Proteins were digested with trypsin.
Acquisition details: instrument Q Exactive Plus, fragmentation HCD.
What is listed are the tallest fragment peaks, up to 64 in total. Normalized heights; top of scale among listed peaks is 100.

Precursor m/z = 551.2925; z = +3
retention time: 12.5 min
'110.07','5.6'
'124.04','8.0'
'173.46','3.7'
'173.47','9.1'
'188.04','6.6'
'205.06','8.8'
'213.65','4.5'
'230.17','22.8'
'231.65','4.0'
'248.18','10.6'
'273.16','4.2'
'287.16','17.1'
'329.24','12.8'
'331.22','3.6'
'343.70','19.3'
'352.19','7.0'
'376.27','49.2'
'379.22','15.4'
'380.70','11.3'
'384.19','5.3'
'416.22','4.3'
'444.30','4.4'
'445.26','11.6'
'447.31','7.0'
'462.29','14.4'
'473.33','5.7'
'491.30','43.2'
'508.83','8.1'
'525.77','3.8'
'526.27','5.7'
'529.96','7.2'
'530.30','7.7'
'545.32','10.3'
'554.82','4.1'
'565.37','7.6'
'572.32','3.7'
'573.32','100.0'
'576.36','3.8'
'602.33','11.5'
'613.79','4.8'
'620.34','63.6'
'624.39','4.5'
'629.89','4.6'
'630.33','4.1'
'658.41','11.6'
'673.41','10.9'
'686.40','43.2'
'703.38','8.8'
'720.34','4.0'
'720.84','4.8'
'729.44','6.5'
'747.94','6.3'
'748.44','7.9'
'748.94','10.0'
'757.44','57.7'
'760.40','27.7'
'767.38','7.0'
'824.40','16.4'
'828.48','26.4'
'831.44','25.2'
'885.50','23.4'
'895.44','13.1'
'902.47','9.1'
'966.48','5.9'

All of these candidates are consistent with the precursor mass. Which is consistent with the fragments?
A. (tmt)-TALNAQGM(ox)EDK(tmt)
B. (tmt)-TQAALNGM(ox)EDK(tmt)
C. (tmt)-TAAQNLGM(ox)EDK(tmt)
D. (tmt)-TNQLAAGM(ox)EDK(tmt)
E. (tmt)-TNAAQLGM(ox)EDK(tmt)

The peptide is (tmt)-TNQLAAGM(ox)EDK(tmt) (D).

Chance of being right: 0.99
Assignments:
376.27  y1
491.30  y2
620.34  y3
767.38  y4
384.19  y4^2
824.40  y5
895.44  y6
966.48  y7
331.22  b1
445.26  b2
573.32  b3
686.40  b4
757.44  b5
828.48  b6
885.50  b7
602.33  y3-18
703.38  y4-64
352.19  y4-64^2
760.40  y5-64
831.44  y6-64
902.47  y7-64
545.32  a3
658.41  a4
729.44  a5
529.96  precursor-64^3
205.06  int(GM(ox))
230.17  intact tag
530.30  precursor-64^3 isotope